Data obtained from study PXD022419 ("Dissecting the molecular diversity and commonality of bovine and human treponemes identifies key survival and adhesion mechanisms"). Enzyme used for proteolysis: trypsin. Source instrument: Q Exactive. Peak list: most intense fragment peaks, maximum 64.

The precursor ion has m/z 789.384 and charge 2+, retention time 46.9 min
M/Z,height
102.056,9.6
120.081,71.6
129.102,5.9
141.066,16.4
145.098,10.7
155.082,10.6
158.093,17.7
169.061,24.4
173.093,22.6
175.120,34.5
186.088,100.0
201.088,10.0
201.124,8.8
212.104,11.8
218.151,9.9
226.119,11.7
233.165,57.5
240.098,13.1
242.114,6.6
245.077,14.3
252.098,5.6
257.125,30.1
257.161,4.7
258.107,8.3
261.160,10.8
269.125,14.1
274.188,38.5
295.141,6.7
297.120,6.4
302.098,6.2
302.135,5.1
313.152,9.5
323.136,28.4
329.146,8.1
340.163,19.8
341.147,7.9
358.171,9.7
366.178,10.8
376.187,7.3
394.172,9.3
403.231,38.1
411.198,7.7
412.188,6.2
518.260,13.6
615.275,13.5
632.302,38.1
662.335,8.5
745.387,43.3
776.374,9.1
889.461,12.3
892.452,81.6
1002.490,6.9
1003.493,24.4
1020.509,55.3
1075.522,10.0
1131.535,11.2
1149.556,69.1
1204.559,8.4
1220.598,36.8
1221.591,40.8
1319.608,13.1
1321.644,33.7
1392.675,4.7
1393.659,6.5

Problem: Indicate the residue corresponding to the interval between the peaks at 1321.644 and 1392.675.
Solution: Here the gap is 71.031, a match for alanine (A) with its residue mass of 71.037.

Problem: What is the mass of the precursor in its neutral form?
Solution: Using (m/z − 1.00728) × 2, the mass is 1576.753 Da.

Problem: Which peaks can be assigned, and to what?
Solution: {"Imm-E": 102.056, "Imm-F": 120.081, "int(AT-CO)": 145.098, "int(AT-H2O)": 155.082, "a2": 158.093, "b2-NH3": 169.061, "int(AT)": 173.093, "y1": 175.120, "b2": 186.088, "int(AE)": 201.088, "b3-NH3": 240.098, "int(DE)": 245.077, "b3": 257.125, "y2-NH3": 257.161, "int(EQ)": 258.107, "y2": 274.188, "int(TAE)": 302.135, "int(AEQ)": 329.146, "b4-H2O": 340.163, "b4-NH3": 341.147, "b4": 358.171, "y3": 403.231, "b5-H2O": 411.198, "b5-NH3": 412.188, "y4": 518.260, "y5-NH3": 615.275, "y5": 632.302, "y6": 745.387, "y7": 892.452, "y8-NH3": 1003.493, "y8": 1020.509, "y9": 1149.556, "y10": 1220.598, "y10 13C": 1221.591, "y11": 1321.644, "y12": 1392.675}

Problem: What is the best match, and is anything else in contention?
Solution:
1. ANATAEQFINDEVR (confident, 99%)
Probably mixed in: FIDEGELNSDEIAK, charge 2, m/z 790.38; its peaks: y2 218.151, b2 261.160, b3 376.187, y6 662.335, y8 889.461, y12 1319.608